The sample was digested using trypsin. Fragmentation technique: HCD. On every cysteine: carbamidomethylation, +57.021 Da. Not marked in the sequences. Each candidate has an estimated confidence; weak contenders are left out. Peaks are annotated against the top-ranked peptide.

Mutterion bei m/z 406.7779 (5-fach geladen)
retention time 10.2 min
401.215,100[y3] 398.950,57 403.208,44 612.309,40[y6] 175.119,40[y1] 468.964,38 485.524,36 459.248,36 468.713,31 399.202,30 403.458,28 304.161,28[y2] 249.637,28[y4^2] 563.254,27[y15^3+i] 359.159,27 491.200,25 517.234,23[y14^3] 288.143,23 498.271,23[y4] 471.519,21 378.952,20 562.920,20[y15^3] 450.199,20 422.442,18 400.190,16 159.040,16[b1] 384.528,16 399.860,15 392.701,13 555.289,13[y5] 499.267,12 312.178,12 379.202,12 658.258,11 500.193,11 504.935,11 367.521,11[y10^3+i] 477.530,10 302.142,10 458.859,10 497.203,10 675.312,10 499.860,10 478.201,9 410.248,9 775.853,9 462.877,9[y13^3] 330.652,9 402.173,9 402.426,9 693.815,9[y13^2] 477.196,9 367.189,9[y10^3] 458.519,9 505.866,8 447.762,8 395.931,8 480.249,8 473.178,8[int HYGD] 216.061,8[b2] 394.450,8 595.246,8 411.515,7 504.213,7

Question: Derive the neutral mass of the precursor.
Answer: Taking the proton mass 1.00728 off the m/z and then multiplying by 5 gives 2028.853 Da.

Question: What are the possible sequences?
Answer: [Carbamyl]-DGQHYGDDRHGHGGPPER, high

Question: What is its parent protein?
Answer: Scaffold attachment factor B2 (SAFB2, Q14151), residues 796 to 813.

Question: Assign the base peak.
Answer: m/z 401.215 is labelled y3, which refers to the last 3 residues (PER), charge 1+.

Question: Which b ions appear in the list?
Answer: b1 and b2.

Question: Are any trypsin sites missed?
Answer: 1 (after R9).